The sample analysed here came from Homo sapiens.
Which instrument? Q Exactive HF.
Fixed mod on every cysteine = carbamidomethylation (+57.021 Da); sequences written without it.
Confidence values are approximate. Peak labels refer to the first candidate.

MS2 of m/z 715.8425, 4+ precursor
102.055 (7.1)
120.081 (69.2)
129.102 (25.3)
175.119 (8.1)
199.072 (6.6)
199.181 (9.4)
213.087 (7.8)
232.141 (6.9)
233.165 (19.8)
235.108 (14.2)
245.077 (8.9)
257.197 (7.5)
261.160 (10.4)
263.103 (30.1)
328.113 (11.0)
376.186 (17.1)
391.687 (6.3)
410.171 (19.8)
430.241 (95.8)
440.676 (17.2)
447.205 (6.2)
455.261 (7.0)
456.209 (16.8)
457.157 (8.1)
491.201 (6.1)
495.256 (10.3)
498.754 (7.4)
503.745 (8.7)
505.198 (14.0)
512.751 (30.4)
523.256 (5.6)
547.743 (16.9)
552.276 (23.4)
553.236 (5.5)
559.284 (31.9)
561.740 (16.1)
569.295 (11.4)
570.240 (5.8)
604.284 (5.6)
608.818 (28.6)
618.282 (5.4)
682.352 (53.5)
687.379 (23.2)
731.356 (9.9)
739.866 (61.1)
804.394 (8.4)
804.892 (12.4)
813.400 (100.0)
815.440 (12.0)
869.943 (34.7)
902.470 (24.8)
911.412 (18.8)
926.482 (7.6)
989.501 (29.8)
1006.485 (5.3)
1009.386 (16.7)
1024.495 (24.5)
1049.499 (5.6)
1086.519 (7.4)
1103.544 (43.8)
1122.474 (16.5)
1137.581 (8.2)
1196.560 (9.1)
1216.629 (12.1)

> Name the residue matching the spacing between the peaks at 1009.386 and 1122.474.
The gap is 113.088, which matches leucine or isoleucine (L/I), residue mass 113.084.

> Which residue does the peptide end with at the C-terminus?
That is arginine (R).

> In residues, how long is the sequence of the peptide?
24 residues long.

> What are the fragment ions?
102.06 [immonium E], 120.08 [immonium F], 129.10 [b2++], 175.12 [y1], 213.09 [int PD], 232.14 [y2], 233.17 [int LF-CO], 235.11 [int FD-CO], 245.08 [int DE], 257.20 [b2], 261.16 [int LF], 263.10 [int FD], 328.11 [int PDD], 376.19 [int LFD], 391.69 [b7-H3PO4++], 410.17 [int FDF], 430.24 [y4], 440.68 [b7++], 455.26 [b4-H3PO4], 456.21 [b8-H3PO4++], 457.16 [int EPDD], 495.26 [y9++], 505.20 [b8++], 512.75 [b9-H3PO4++], 523.26 [int LFDF], 552.28 [y10++], 553.24 [b4], 559.28 [y5], 561.74 [b9++], 569.30 [b10-H3PO4++], 570.24 [int PDDEL], 608.82 [y11++], 618.28 [b10++], 682.35 [y12++], 687.38 [y6], 731.36 [y13-NH3++], 739.87 [y13++], 804.39 [y14-H2O++], 804.89 [y14-NH3++], 813.40 [y14++], 815.44 [y7], 869.94 [y15++], 902.47 [y8], 911.41 [y23+++], 926.48 [y16++], 989.50 [y9], 1009.39 [b8], 1024.50 [b9-H3PO4], 1086.52 [y10-NH3], 1103.54 [y10], 1122.47 [b9], 1137.58 [b10-H3PO4], 1216.63 [y11]

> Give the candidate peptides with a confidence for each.
KKS[Phospho]EPDDELLFDFLNSSQKEPTGR (very strong)

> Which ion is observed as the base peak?
Peak m/z 813.400 -> y14++: the last 14 residues (FDFLNSSQKEPTGR), charge 2+.

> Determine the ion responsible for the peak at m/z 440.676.
Peak at m/z 440.676, assigned b7++: the first 7 residues (KKSEPDD), charge 2+.